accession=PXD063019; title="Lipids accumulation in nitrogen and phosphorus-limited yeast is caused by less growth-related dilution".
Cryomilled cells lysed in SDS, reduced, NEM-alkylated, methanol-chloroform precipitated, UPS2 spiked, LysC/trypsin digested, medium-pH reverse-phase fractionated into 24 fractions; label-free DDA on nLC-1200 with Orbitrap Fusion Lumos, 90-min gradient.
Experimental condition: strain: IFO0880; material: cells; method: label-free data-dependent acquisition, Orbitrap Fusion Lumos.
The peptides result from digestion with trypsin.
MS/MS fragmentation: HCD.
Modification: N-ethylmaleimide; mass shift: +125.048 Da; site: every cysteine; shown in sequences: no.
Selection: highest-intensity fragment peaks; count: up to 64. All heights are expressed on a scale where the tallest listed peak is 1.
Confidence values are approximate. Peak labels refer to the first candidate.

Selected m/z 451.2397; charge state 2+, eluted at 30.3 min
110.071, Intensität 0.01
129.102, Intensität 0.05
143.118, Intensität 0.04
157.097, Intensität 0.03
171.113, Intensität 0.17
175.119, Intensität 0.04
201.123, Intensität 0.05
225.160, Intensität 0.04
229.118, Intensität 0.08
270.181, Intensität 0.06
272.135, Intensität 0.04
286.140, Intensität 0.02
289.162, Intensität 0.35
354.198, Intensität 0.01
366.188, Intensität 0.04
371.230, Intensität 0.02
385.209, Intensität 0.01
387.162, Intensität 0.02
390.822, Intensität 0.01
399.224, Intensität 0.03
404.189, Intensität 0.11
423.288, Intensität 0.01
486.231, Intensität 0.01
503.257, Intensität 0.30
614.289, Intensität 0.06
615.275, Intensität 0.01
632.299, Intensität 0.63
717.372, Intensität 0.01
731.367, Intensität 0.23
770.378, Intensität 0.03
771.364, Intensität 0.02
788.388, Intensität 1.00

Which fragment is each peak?
int(GV-CO)	129.102
a2	143.118
int(GV)	157.097
b2	171.113
y1	175.119
int(VE-CO)	201.123
int(VE)	229.118
b3	270.181
y2-NH3	272.135
int(GVE)	286.140
y2	289.162
y6 2+	366.188
a4	371.230
int(GVEV)	385.209
y3-NH3	387.162
b4	399.224
y3	404.189
y4-NH3	486.231
y4	503.257
y5-H2O	614.289
y5-NH3	615.275
y5	632.299
y6	731.367
y7-H2O	770.378
y7-NH3	771.364
y7	788.388

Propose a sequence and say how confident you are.
IGVEVDNR
ID confidence: 99%

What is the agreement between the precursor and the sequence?
Calc. m/z 451.2405, error -1.8 ppm.

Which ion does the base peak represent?
The ion y7 accounts for m/z 788.388: the last 7 residues (GVEVDNR), charge 1+.

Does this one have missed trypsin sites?
No, none.